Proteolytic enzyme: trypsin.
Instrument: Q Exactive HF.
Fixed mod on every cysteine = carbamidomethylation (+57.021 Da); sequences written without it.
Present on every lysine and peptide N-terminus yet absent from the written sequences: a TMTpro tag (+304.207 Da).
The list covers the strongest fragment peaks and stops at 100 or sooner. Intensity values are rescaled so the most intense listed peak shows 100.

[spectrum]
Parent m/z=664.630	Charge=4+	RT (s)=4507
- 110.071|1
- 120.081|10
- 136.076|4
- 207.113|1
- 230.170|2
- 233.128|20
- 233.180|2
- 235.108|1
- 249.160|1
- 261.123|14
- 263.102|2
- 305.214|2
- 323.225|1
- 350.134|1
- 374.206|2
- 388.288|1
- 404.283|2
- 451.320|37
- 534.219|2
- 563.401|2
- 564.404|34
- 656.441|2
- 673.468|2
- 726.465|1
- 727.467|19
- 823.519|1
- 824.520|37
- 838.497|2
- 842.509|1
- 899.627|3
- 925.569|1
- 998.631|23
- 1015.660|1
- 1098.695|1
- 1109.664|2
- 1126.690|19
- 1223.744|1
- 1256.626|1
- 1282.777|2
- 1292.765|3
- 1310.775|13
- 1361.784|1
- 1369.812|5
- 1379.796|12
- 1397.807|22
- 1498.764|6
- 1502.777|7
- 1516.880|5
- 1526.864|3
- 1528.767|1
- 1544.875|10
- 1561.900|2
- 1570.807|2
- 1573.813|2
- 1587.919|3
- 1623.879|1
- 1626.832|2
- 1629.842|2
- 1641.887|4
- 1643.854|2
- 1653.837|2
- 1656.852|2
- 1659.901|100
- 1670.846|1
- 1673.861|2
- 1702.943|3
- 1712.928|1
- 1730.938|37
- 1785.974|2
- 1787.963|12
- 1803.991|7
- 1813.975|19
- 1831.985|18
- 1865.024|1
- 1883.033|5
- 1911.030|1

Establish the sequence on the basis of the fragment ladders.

With m/z 664.630 and charge 4+, the precursor has a neutral mass of 2654.491 Da.

From a start of water plus a proton (19.018), the y ions read from the C-terminal end:
y1 451.320: +432.302 = K(+304.21)
y2 564.404: +113.084 = L/I
y3 727.467: +163.063 = Y
y4 824.520: +97.053 = P
y5 925.569: +101.049 = T
What is left from the last y ion to MH+: 1729.93 = unidentified residues

b fragments, read from the N-terminus, starting with one proton (1.007):
b1 404.283: +403.276 = V with the terminal +304.21
b3 673.468: +269.185 = tentatively L/I + R, order unknown
b? 998.631: +325.163 = unidentified residues
b? 1126.690: +128.059 = Q
b? 1223.744: +97.054 = P
b? 1310.775: +87.031 = S
b? 1397.807: +87.032 = S
b? 1544.875: +147.068 = F
b? 1659.901: +115.026 = D
b? 1730.938: +71.037 = A
b? 1831.985: +101.047 = T

So far the sequence reads V{269.185}{325.163}QPSSFDATPYLK, with masses in place of the unread parts. Any L could be I.

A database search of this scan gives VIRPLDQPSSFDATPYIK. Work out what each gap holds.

269.185 = IR (calculated 269.185)
325.163 = PLD (calculated 325.164)
Calculated mass 2654.493 Da; observed 2654.491 Da.

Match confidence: 99%
What each peak is:
120.081: immonium F
136.076: immonium Y
207.113: int(SF-28)
233.128: int(PY-28)
235.108: int(SF)
261.123: int(PY)
263.102: int(FD)
305.214: cleaved tag
350.134: int(SFD)
374.206: int(PYI)
404.283: b1
451.320: y1
534.219: int(PSSFD)
564.404: y2
656.441: b3-17
673.468: b3
727.467: y3
824.520: y4
925.569: y5
998.631: b6
1098.695: a7
1109.664: b7-17
1126.690: b7
1223.744: b8
1282.777: a9
1292.765: b9-18
1310.775: b9
1369.812: a10
1379.796: b10-18
1397.807: b10
1516.880: a11
1526.864: b11-18
1544.875: b11
1641.887: b12-18
1659.901: b12
1702.943: a13
1712.928: b13-18
1730.938: b13
1803.991: a14
1813.975: b14-18
1831.985: b14
1911.030: b15-18